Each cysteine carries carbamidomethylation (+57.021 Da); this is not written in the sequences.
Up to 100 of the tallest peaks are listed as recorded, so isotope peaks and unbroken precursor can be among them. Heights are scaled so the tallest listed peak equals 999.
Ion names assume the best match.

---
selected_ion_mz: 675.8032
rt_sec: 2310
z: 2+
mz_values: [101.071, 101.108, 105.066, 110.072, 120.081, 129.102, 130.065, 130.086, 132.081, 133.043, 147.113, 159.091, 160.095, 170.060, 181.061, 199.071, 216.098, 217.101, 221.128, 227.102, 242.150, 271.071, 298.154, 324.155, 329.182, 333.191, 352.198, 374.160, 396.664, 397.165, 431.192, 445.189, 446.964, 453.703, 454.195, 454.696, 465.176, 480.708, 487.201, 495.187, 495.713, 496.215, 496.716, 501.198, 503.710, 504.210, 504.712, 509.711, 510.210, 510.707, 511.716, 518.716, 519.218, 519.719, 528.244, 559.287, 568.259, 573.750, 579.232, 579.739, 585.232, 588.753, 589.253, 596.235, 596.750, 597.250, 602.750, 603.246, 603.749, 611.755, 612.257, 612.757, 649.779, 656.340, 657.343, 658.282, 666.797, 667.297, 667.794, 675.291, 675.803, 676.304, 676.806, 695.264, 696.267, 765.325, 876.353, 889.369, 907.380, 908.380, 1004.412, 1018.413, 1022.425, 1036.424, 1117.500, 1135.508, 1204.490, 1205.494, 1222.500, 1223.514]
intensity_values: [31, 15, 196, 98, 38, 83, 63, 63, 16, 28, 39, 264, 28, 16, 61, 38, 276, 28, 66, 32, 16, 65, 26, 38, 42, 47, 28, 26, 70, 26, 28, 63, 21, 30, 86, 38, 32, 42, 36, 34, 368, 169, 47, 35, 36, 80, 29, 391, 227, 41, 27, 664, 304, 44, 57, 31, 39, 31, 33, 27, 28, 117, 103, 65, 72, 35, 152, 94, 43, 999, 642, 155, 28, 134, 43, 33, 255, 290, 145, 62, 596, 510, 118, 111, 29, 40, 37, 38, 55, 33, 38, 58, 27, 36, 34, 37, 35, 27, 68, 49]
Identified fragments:
| m/z | ion |
|---|---|
| 147.113 | y1+ +K |
| 333.191 | y2+ +W |
| 559.287 | y4+ +PE |
| 656.340 | y5+ +P |
| 1022.425 | y8+ +QE(+37.95)A |
| 1135.508 | y9+ +L |
| 568.259 | y9++ |
| 216.098 | b2+ +SQ |
| 329.182 | b3+ +L |
| 695.264 | b6+ +QE(+37.95)A |
| 889.369 | b8+ +PP |
| 1018.413 | b9+ +E |
| 1204.490 | b10+ +W |
| 129.102 | y1-H2O+ |
| 130.086 | y1-NH3+ |
| 876.353 | y7-H2O+ |
| 1004.412 | y8-H2O+ |
| 1117.500 | y9-H2O+ |
| 199.071 | b2-NH3+ |
| 666.797 | p-H2O++ |
| 675.803 | p++ |
| 324.155 | int PPE |
| 101.071 | Q immonium |
| 101.108 | K immonium |
| 159.091 | W immonium |
| 160.095 | W immonium M+1 |
| 217.101 | b2+ M+1 |
| 657.343 | y5+ M+1 |
| 667.297 | p-H2O++ M+1 |
| 667.794 | p-H2O++ M+2 |
| 676.304 | p++ M+1 |
| 676.806 | p++ M+2 |
| 696.267 | b6+ M+1 |
| 1205.494 | b10+ M+1 |
Sequence: SQLQEAPPEWK plus a calcium ion in place of two protons (+37.947 Da), site not determined (0.90)
Protein match: Fibrinogen alpha chain (Fga, E9PV24); Protein positions: 240-250; Taxon: Mus musculus

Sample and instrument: The sample material stems from Mus musculus. Conditions of this sample: strain: CD1; material: plasma; extract: heparin-bound fraction; health: normal pancreas. Protease for the digest: trypsin. Analysis was carried out on Q Exactive.